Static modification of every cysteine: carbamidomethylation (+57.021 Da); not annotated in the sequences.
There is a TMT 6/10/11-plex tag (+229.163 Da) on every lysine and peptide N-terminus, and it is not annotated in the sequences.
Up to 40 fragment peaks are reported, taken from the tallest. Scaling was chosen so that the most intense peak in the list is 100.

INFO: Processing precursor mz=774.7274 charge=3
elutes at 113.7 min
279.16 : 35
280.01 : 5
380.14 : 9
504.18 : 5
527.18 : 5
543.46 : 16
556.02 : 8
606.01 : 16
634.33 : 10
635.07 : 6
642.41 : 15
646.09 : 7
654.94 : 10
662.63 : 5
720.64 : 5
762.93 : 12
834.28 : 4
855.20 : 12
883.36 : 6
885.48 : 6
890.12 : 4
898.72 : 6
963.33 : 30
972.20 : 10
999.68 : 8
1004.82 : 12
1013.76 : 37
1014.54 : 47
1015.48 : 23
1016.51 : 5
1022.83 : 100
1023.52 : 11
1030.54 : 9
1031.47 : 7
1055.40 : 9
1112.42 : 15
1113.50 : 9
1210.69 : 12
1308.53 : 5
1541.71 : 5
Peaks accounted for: 279.16 [y2 +PY], 380.14 [y3 +T], 527.18 [y4 +F], 883.36 [y8], 1055.40 [y10 +GD], 1112.42 [y11 +G], 1308.53 [y13 +PV], 543.46 [b3 +TLV], 642.41 [b4 +V], 885.48 [b6 +QD], 1014.54 [b7 +E], 1210.69 [b9 +PV], 606.01 [b9++], 634.33 [b10++ +G], 720.64 [b12++ +GD], 855.20 [b15++ +TPA], 898.72 [b16++ +S], 972.20 [b17++ +F], 1022.83 [b18++ +T], 963.33 [b17-H2O++], 1013.76 [b18-H2O++], 1015.48 [b7 iso1], 1113.50 [y11 iso1]
What it could be:
- TLVVQDEPVGGDTPASFTPY | high
PTMs: only the fixed ones
Molecular formula: C102[13C]4H161N22[15N]O35
Mass error: -1.1 ppm
Share of listed intensity explained: 78%
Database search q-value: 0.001
Source protein: Lysine-specific demethylase 3B (KDM3B, Q7LBC6)
Protein's organism: Homo sapiens
Neutral mass: 2321.160 Da
Specificity: one end was not made by the enzyme

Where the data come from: The sample was obtained from Homo sapiens. Conditions of this sample: fraction: 18. Enzyme: trypsin. MS instrument: Orbitrap Fusion Lumos | fragmentation: CID. Fragment m/z values are accurate only to about 0.5.